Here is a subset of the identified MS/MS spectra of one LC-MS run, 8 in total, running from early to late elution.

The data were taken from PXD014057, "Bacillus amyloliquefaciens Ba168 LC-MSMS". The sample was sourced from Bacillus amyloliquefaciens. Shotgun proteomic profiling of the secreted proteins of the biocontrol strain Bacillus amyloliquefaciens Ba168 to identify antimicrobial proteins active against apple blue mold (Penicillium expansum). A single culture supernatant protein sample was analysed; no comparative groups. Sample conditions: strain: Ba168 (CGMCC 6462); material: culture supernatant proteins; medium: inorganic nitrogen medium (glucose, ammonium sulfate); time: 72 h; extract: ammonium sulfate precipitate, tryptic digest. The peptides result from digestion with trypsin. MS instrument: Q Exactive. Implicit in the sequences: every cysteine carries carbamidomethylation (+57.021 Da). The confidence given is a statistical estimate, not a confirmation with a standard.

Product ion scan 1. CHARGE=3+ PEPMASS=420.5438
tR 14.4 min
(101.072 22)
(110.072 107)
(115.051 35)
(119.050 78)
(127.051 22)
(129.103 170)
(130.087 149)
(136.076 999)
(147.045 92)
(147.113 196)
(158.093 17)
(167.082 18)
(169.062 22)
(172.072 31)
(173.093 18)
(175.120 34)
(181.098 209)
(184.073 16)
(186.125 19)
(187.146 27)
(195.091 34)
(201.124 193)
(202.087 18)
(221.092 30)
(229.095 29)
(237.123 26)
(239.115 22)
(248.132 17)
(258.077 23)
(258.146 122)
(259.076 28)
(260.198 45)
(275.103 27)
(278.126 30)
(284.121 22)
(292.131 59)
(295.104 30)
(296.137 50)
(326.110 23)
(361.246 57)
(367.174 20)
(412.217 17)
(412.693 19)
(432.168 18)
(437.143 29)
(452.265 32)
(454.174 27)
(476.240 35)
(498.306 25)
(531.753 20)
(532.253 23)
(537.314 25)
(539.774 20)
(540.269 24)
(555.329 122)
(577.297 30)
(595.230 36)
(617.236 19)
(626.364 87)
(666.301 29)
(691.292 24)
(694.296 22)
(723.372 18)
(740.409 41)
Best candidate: YQGGNNAGHTIK
Confidence in the match: high, 99%
Alternative assignments: none in contention
Explained intensity: 62%
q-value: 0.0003
Observed mass: 1258.610 Da
Assignments:
101.07 → imm. Q
110.07 → imm. H
115.05 → GG internal
129.10 → y1-H2O
130.09 → y1-NH3
136.08 → imm. Y
147.11 → y1
172.07 → GN internal
229.10 → NN internal
239.12 → HT internal
260.20 → y2
275.10 → b2-NH3
278.13 → GHT-H2O internal
292.13 → b2
296.14 → GHT internal
361.25 → y3
367.17 → AGHT internal
476.24 → y10-NH3 2+
498.31 → y4
537.31 → y5-H2O
539.77 → y11-H2O 2+
540.27 → y11-NH3 2+
555.33 → y5
617.24 → b6-NH3
626.36 → y6
740.41 → y7

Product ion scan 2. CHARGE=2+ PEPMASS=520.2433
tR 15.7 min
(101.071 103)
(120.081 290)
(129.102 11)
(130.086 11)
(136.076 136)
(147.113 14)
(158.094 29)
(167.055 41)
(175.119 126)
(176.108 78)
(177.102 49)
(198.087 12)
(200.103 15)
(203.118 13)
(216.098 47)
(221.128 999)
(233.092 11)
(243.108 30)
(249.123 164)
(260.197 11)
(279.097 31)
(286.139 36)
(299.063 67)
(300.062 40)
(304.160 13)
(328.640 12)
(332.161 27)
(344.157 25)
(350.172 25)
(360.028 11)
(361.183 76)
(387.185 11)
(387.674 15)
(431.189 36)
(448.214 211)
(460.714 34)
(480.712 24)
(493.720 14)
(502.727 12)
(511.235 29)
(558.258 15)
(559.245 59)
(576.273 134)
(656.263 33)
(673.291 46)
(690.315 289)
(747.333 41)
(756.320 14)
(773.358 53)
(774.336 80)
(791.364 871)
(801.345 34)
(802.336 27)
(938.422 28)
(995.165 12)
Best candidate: TFTNQSGER
Confidence in the match: high, 99%
Alternative assignments: none in contention
Explained intensity: 82%
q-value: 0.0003
Observed mass: 1038.472 Da
Assignments:
101.07 → imm. Q
120.08 → imm. F
158.09 → y1-NH3
175.12 → y1
216.10 → y4-NH3 2+
221.13 → a2
243.11 → NQ internal
249.12 → b2
304.16 → y2
332.16 → b3-H2O
344.16 → y3-NH3
350.17 → b3
361.18 → y3
387.67 → y7-NH3 2+
431.19 → y4-NH3
448.21 → y4
460.71 → y8-H2O 2+
511.24 → precursor-H2O 2+
558.26 → y5-H2O
559.25 → y5-NH3
576.27 → y5
673.29 → y6-NH3
690.32 → y6
773.36 → y7-H2O
774.34 → y7-NH3
791.36 → y7

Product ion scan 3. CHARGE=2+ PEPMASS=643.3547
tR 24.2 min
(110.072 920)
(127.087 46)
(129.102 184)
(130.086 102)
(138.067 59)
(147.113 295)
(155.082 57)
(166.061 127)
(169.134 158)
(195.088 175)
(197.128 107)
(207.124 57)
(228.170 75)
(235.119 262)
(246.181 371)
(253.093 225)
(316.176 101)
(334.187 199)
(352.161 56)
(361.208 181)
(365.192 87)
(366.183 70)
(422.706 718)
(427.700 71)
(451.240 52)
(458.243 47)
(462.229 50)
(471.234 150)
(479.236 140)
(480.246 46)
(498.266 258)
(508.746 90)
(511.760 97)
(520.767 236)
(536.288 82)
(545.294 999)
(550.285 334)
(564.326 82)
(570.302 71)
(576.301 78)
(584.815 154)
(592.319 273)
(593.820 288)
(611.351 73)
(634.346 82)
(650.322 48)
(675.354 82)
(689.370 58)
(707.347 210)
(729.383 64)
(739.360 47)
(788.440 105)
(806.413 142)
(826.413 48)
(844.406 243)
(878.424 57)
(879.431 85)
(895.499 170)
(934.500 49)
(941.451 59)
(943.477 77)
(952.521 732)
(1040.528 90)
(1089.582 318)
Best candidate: VPHGGGGIIHDVK
Confidence in the match: high, 99%
Alternative assignments: none in contention
Explained intensity: 66%
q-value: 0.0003
Observed mass: 1284.695 Da
Assignments:
110.07 → imm. H
129.10 → y1-H2O
130.09 → y1-NH3
147.11 → y1
169.13 → a2
195.09 → HG internal
197.13 → b2
207.12 → PH-CO internal
228.17 → y2-H2O
235.12 → PH internal
246.18 → y2
253.09 → HD internal
316.18 → b3-H2O
334.19 → b3
352.16 → HDV internal
361.21 → y3
498.27 → y4
511.76 → b11-H2O 2+
520.77 → b11 2+
536.29 → y11-H2O 2+
545.29 → y11 2+
570.30 → b12 2+
584.82 → y12-H2O 2+
593.82 → y12 2+
611.35 → y5
634.35 → precursor-H2O 2+
675.35 → b8
788.44 → b9
895.50 → y9
952.52 → y10
1040.53 → b11
1089.58 → y11

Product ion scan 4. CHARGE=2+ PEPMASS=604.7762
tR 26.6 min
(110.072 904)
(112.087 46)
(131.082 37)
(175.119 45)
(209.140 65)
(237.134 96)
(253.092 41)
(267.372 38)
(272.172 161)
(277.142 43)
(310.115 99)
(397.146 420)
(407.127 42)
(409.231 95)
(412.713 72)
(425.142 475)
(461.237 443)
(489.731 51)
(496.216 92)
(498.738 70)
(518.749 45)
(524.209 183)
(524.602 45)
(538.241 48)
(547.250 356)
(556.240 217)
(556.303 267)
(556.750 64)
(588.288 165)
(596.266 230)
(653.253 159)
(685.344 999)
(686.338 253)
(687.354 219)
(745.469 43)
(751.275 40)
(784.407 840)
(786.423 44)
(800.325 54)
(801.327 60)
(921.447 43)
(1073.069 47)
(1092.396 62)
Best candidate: DGDHVEFHRP
Confidence in the match: high, 99%
Alternative assignments: none in contention
Explained intensity: 79%
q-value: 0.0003
Observed mass: 1207.538 Da
Assignments:
110.07 → imm. H
112.09 → imm. R-NH3
209.14 → HV-CO internal
237.13 → HV internal
253.09 → DH internal
272.17 → y2
310.12 → GDH internal
397.15 → a4
407.13 → b4-H2O
409.23 → y3
425.14 → b4
461.24 → y7 2+
496.22 → a5
518.75 → y8 2+
524.21 → b5
538.24 → b9-H2O 2+
547.25 → b9 2+
556.30 → y4
596.27 → precursor-NH3 2+
653.25 → b6
685.34 → y5
784.41 → y6
800.33 → b7

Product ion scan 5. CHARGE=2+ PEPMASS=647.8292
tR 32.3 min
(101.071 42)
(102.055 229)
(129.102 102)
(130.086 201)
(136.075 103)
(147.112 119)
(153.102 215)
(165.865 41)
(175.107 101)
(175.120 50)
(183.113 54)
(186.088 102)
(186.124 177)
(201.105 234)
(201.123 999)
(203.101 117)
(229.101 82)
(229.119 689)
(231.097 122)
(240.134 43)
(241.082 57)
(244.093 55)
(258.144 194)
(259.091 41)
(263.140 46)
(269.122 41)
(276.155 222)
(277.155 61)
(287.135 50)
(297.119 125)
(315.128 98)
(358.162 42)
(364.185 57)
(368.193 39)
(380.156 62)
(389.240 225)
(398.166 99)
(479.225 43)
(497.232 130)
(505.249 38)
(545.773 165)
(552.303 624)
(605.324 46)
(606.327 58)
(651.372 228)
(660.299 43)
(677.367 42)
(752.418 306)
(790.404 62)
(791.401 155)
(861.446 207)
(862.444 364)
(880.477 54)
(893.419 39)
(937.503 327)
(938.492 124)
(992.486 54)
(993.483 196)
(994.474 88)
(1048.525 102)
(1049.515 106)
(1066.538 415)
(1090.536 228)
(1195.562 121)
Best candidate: VEEGQTVYIEK
Confidence in the match: high, 99%
Alternative assignments: none in contention
Explained intensity: 63%
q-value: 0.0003
Observed mass: 1293.644 Da
Assignments:
101.07 → imm. Q
102.06 → imm. E
129.10 → y1-H2O
130.09 → y1-NH3
136.08 → imm. Y
147.11 → y1
186.09 → GQ internal
201.12 → a2
229.12 → b2
231.10 → EE-CO internal
241.08 → EE-H2O internal
258.14 → y2-H2O
259.09 → EE internal
263.14 → VY internal
276.16 → y2
277.16 → YI internal
287.14 → GQT internal
297.12 → EGQ-H2O internal
315.13 → EGQ internal
358.16 → b3
364.19 → TVY internal
389.24 → y3
552.30 → y4
651.37 → y5
752.42 → y6
880.48 → y7
937.50 → y8
1048.53 → y9-H2O
1049.52 → y9-NH3
1066.54 → y9
Likely co-fragmented peptide: TTPMANASTIER (2+, m/z 646.32): y1 175.12, b2 203.10, y5 605.32, y7 790.40, y8 861.45, y9 992.49

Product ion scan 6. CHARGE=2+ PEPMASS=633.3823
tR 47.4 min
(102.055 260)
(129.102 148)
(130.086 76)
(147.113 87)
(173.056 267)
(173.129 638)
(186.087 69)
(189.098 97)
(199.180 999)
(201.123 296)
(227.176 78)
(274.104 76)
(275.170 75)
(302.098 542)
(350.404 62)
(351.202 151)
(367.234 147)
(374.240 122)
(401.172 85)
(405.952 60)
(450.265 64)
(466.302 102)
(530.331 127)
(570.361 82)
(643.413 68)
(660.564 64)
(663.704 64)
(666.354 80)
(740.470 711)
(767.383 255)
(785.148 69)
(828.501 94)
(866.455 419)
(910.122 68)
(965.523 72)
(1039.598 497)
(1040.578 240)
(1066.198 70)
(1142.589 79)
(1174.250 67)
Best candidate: IIGGGQPLGVVAGK
Confidence in the match: high, 99%
Alternative assignments: none in contention
Explained intensity: 42%
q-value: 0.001
Observed mass: 1264.750 Da
Assignments:
129.10 → y1-H2O
130.09 → y1-NH3
147.11 → y1
199.18 → a2
227.18 → b2
275.17 → y3
367.23 → PLGV internal
374.24 → y4
466.30 → PLGVV internal
530.33 → y6
643.41 → y7
740.47 → y8
1039.60 → y12

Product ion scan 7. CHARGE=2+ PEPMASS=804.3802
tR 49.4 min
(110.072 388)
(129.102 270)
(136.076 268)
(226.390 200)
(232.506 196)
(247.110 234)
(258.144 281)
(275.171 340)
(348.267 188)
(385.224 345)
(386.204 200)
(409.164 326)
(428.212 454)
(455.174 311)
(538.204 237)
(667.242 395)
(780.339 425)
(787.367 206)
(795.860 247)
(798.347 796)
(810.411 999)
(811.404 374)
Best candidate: EMGHTELPFYQQK
Confidence in the match: fairly high, 90%
Alternative assignments: none in contention
Explained intensity: 67%
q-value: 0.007
Observed mass: 1606.746 Da
Assignments:
110.07 → imm. H
129.10 → y1-H2O
136.08 → imm. Y
258.14 → y2-NH3
275.17 → y2
386.20 → y3-NH3
455.17 → b4
538.20 → b5-H2O
667.24 → b6-H2O
780.34 → b7-H2O
795.86 → precursor-NH3 2+
798.35 → b7
810.41 → y6

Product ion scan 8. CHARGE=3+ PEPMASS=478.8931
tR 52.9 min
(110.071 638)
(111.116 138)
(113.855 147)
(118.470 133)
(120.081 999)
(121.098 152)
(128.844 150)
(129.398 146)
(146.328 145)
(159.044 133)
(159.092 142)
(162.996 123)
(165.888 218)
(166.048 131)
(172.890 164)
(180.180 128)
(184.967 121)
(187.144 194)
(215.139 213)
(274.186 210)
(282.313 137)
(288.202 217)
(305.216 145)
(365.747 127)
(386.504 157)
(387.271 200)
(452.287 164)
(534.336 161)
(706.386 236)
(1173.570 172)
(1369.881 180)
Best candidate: EEGEHFGDFVIR
Confidence in the match: fairly high, 90%
Alternative assignments: none in contention
Explained intensity: 39%
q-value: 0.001
Observed mass: 1433.657 Da
Assignments:
110.07 → imm. H
120.08 → imm. F
288.20 → y2
387.27 → y3
534.34 → y4
706.39 → y6